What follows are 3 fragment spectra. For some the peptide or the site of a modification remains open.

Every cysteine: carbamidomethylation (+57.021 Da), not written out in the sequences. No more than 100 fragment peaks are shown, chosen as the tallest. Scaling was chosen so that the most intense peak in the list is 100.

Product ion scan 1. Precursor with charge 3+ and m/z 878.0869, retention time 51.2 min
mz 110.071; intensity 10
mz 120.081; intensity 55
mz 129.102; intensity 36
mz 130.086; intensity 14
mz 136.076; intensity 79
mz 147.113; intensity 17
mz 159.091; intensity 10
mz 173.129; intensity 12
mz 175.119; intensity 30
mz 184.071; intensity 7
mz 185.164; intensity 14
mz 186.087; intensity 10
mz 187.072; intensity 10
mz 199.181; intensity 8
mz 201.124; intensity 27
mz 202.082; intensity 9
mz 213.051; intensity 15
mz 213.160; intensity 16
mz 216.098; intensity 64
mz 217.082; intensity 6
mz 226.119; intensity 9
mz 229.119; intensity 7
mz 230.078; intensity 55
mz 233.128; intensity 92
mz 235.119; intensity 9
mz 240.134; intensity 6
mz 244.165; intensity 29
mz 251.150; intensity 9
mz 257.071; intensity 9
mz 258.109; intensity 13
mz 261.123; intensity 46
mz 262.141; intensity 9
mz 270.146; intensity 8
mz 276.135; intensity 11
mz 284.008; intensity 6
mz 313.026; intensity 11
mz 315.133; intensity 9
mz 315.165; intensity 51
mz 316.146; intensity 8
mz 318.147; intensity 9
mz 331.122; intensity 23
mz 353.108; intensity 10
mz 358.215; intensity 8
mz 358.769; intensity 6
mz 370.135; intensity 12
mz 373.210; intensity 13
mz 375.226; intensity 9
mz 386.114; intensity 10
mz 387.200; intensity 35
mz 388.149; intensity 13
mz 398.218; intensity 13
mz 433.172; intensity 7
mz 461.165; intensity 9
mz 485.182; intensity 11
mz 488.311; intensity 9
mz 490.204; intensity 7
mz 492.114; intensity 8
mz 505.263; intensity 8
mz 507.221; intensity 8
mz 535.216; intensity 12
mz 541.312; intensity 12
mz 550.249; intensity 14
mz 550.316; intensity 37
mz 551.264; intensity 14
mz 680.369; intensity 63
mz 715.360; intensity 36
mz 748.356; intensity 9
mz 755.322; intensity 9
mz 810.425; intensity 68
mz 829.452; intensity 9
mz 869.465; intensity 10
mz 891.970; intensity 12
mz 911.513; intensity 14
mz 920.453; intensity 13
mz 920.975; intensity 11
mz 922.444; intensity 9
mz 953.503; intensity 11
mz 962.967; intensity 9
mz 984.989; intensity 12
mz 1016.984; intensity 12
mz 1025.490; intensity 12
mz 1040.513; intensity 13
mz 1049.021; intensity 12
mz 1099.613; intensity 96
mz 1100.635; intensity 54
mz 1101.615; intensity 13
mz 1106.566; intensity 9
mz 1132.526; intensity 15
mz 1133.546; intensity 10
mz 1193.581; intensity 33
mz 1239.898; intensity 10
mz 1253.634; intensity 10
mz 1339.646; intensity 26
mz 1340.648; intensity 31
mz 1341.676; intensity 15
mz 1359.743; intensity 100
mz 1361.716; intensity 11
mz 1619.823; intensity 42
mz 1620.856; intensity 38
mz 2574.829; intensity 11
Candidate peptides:
1. NDTGFQEGYPYPYPHTLYLLDK picked at isotope +1, good, 90%
Organism: Homo sapiens
Interpreted peaks: 147.11 y1, 262.14 y2, 375.23 y3, 488.31 y4, 1099.61 y9, 550.32 y9^2, 1359.74 y11, 680.37 y11^2, 1619.82 y13, 810.43 y13^2, 891.97 y14^2, 920.45 y15^2, 984.99 y16^2, 1049.02 y17^2, 230.08 b2, 331.12 b3, 388.15 b4, 535.22 b5, 129.10 y1-18, 130.09 y1-17, 541.31 y9-18^2, 1040.51 y17-17^2, 213.05 b2-17, 370.14 b4-18, 202.08 a2, 507.22 a5, 187.07 EG internal, 201.12 LD-28 internal, 217.08 DT internal, 229.12 LD internal, 233.13 YP-28 internal, 235.12 PH internal, 258.11 QE internal, 261.12 YP internal, 276.14 FQ internal, 315.13 QEG internal, 318.15 GYP internal, 505.26 YLLD internal, 110.07 imm H, 120.08 imm F, 136.08 imm Y

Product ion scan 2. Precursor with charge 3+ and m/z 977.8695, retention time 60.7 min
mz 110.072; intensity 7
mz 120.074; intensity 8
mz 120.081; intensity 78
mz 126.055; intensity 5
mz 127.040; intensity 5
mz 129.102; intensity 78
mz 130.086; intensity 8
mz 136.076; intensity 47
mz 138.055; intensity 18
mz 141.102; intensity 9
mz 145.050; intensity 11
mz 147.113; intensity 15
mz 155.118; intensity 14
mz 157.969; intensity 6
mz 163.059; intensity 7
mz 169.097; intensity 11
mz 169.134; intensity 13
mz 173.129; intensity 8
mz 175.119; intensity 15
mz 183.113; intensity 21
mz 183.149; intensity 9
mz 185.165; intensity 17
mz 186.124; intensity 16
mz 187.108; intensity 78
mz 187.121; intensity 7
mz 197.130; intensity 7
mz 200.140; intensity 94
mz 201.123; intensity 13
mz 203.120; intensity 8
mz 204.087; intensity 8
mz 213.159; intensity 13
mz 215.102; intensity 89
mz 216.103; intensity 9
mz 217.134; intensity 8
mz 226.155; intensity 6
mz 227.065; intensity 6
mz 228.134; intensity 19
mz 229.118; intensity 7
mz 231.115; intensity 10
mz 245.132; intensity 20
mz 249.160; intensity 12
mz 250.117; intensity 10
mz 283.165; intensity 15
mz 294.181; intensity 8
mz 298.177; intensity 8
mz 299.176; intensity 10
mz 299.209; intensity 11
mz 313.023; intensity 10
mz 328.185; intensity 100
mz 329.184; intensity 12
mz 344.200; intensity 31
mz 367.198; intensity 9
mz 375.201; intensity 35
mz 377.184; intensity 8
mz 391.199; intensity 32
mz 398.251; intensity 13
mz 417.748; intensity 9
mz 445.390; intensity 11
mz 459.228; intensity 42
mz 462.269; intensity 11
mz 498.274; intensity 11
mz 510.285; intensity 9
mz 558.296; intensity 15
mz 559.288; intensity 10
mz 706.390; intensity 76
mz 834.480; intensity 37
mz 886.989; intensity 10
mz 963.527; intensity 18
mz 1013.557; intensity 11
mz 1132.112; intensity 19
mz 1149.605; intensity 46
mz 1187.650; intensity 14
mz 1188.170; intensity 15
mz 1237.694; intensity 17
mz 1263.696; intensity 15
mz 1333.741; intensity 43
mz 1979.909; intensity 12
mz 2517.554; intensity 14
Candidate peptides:
1. DVLMVLVNYIYFKALWEKPFISSR, good, 90%
Organism: Homo sapiens
Interpreted peaks: 175.12 y1, 462.27 y4, 706.39 y6, 834.48 y7, 417.75 y7^2, 963.53 y8, 1149.61 y9, 1333.74 y11, 1187.65 y19^2, 215.10 b2, 328.19 b3, 459.23 b4, 558.30 b5, 187.11 a2, 173.13 IS-28 internal, 183.11 IS-18 internal, 185.17 VL-28 internal, 200.14 KA internal, 201.12 IS internal, 203.12 MV-28 internal, 213.16 VL internal, 226.16 KP internal, 231.12 MV internal, 245.13 LM internal, 344.20 VLM internal, 377.18 VNY internal, 391.20 NYI internal, 120.08 imm F, 136.08 imm Y

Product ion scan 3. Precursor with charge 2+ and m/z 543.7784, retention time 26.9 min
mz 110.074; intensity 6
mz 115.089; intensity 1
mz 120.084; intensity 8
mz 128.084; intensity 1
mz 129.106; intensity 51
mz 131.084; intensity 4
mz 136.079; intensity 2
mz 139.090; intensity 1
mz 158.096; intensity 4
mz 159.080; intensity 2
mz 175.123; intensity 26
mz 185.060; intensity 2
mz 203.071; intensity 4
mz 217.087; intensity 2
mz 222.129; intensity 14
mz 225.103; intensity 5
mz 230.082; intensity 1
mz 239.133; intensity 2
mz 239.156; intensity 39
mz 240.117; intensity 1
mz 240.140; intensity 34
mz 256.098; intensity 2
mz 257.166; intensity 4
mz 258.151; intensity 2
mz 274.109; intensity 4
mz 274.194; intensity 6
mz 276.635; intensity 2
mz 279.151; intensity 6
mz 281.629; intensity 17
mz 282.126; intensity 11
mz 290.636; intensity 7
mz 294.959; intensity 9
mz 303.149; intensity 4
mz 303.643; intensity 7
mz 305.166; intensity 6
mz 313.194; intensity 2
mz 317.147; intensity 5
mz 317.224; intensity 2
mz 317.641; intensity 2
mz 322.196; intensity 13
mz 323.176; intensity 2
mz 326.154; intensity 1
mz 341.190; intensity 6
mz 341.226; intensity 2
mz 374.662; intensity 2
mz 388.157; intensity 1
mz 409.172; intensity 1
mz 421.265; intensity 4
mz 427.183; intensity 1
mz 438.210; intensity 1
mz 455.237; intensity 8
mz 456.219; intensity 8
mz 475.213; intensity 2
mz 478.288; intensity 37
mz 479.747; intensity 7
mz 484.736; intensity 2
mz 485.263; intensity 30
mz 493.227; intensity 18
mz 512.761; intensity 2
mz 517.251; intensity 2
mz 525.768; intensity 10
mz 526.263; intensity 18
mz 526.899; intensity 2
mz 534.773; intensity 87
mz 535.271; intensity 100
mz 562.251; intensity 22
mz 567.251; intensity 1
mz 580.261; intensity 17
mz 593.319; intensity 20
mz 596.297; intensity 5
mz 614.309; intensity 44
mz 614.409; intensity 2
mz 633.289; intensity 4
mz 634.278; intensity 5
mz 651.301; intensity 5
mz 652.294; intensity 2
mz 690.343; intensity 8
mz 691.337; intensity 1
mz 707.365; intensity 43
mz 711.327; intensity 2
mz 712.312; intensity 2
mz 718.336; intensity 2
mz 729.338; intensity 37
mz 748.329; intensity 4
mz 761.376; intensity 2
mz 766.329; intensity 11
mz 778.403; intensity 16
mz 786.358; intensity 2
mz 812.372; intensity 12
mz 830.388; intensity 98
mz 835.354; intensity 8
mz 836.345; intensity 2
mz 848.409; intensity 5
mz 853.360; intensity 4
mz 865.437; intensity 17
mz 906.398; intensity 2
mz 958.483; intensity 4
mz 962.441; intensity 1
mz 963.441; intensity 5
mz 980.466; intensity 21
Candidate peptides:
1. KKTDEYFR, tentative, 60%
Interpreted peaks: 305.17 y2-17, 812.37 y6-18, 534.77 prec-18^2, 535.27 prec-17^2

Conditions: This sample is of Homo sapiens origin. The digestion used trypsin. Precursor fragmentation: HCD.